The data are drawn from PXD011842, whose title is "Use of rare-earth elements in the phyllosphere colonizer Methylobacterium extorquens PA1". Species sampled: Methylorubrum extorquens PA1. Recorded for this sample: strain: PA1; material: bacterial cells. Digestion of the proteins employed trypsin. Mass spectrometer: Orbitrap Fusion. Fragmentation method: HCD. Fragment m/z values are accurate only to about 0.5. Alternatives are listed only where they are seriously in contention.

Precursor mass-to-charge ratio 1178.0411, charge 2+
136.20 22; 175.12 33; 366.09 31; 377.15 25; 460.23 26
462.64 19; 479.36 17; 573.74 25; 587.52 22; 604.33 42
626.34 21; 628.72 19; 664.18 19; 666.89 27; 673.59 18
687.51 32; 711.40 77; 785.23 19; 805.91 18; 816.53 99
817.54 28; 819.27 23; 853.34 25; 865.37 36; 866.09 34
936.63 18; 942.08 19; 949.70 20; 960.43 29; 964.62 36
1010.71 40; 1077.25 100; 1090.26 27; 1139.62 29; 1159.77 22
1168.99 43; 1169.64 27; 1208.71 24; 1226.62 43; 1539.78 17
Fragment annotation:
ion	m/z
y19(2+)	1077.25
y7	816.53
prec-H2O(2+)	1168.99
y11	1226.62
y5	604.33
y9	1010.71
y16(2+)	865.37
y1 or a2	175.12
b3	366.09
y10	1139.62
y7 13C	817.54
y3	377.15
y11-H2O	1208.71
Y immonium	136.20
b5	626.34
y15-H2O(2+)	805.91
b4	479.36
b14	1539.78
Best hit: SDYLFTSESVSEGHPDKVSDR
Match probability: 99%
Modified residues: none; Chemical formula: C100H151N27O39; Monoisotopic mass: 2354.0662 Da; Bonds covered: 10 of 20; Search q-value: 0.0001; From protein: S-adenosylmethionine synthase (metK, A9W731); Observed mass: 2354.068 Da; Order taken from the database: S1-D2, T6-V10, G13-H14, P15-D16, K17-V18, S19-R21